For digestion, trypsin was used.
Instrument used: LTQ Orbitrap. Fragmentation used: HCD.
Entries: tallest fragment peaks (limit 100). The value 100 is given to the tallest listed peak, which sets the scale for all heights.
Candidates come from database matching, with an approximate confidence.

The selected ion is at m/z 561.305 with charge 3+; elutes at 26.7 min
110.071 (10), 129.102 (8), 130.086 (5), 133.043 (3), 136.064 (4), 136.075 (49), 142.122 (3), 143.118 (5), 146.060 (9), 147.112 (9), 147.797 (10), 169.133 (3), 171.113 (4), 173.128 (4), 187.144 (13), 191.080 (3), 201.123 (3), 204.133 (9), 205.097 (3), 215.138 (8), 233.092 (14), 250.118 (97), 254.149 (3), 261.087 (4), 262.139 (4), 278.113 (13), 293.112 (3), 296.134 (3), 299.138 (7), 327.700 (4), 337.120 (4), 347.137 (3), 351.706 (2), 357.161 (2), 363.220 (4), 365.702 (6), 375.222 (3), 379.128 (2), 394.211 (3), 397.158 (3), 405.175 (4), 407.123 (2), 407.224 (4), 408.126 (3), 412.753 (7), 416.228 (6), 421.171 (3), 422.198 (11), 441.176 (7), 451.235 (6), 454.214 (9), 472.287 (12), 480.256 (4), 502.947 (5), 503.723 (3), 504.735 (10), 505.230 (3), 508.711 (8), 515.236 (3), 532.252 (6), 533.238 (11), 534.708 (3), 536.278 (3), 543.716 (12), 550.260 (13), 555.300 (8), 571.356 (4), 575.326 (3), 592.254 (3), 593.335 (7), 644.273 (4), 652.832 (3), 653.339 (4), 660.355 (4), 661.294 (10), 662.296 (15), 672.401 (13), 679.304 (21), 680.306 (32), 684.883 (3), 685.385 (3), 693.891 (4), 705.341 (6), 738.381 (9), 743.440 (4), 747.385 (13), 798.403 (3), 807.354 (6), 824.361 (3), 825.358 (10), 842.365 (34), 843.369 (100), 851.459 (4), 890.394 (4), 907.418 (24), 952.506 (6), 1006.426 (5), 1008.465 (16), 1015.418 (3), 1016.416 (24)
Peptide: TGHALLHTLYQSNVK
Reliability: 0.99
Modifications: none
Molecular formula: C75H120N22O22
Calculated mass: 1680.8948 Da
Bonds covered: 7 of 14
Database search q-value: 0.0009
Measured neutral mass: 1680.893 Da
Ion assignments: 110.071 = imm H | 129.102 = y_1-H2O | 130.086 = y_1-NH3 | 136.075 = imm Y | 147.112 = y_1 | 296.134 = b_3 | 365.702 = b_7^2 | 407.224 = b_8-H2O^2 | 416.228 = b_8^2 | 480.256 = b_5 | 536.278 = y_9-H2O^2 | 555.300 = precursor-H2O^3 | 593.335 = b_6 | 652.832 = b_12-H2O^2 | 653.339 = b_12-NH3^2 | 684.883 = y_12-H2O^2 | 685.385 = y_12-NH3^2 | 693.891 = y_12^2 | 738.381 = y_6 | 851.459 = y_7 | 952.506 = y_8